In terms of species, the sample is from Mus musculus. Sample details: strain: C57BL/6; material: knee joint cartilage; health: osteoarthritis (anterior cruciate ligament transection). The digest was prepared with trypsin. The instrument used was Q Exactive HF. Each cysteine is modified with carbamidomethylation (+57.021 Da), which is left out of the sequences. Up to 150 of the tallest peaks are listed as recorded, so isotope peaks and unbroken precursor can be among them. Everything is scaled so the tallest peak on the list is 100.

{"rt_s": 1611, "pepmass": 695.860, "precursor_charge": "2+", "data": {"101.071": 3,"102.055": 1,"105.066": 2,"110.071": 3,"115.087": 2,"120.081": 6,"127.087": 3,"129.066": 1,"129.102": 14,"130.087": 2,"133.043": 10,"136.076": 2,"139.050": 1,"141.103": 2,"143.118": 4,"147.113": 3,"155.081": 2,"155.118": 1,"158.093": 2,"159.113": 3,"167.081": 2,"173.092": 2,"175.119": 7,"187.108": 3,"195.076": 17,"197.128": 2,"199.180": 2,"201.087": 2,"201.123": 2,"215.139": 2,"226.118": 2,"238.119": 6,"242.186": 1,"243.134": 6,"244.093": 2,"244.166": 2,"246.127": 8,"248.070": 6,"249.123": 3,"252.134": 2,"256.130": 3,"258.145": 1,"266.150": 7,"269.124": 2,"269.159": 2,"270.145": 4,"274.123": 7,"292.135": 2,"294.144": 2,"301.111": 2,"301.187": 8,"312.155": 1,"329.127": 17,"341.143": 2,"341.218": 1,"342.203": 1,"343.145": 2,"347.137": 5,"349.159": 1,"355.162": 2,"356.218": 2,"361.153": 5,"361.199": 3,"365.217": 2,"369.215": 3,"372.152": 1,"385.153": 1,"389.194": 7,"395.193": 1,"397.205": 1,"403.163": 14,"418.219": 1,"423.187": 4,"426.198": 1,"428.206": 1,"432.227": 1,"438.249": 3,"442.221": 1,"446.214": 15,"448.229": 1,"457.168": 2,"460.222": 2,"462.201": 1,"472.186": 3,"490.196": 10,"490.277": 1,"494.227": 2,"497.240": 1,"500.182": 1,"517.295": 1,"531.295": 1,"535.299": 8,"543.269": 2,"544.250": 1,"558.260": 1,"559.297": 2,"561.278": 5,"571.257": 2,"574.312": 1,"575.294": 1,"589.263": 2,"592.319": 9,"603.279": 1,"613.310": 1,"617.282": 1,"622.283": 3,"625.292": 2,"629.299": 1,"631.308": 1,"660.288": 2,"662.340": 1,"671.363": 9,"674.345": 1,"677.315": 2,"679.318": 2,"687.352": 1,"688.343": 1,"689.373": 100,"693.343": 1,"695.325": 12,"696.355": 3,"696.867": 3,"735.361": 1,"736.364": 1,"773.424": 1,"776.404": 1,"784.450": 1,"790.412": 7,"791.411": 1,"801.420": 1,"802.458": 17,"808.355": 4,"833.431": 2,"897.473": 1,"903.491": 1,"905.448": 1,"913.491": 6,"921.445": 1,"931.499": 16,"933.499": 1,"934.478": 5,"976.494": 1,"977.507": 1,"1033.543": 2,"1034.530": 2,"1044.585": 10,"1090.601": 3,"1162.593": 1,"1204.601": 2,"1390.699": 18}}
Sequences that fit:
  VSCLEIPGPHGPK - 0.99
Elemental formula: C61H99N17O18S
Calculated mass: 1389.7075 Da
Matched intensity: 58%
Bond coverage: 11 of 12
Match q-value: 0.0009
Observed mass: 1389.705 Da
Residues the ladder does not order: V1-S2
Peaks accounted for:
102.055	Imm-E
110.071	Imm-H
127.087	int PG-CO
129.102	y1-H2O
130.087	y1-NH3
133.043	Imm-C(cam)
147.113	y1
155.081	int PG
159.113	a2
187.108	b2
215.139	int LE-CO
243.134	int LE
244.166	y2
246.127	int CL-CO
248.070	int SC
252.134	int PGP
274.123	int CL
301.187	y3
329.127	b3-H2O
343.145	int SCL-H2O
347.137	b3
349.159	int GPHG
356.218	int LEI
361.153	int SCL
365.217	int IPGP
385.153	int CLE-H2O
389.194	int PGPH
397.205	int EIPG
403.163	int CLE
432.227	a4
438.249	y4
446.214	int PGPHG
460.222	b4
490.196	int SCLE
535.299	y5
543.269	int PGPHGP
571.257	b5-H2O
575.294	y6-NH3
589.263	b5
592.319	y6
687.352	precursor-NH3^2
689.373	y7
802.458	y8
913.491	y9-H2O
931.499	y9
1044.585	y10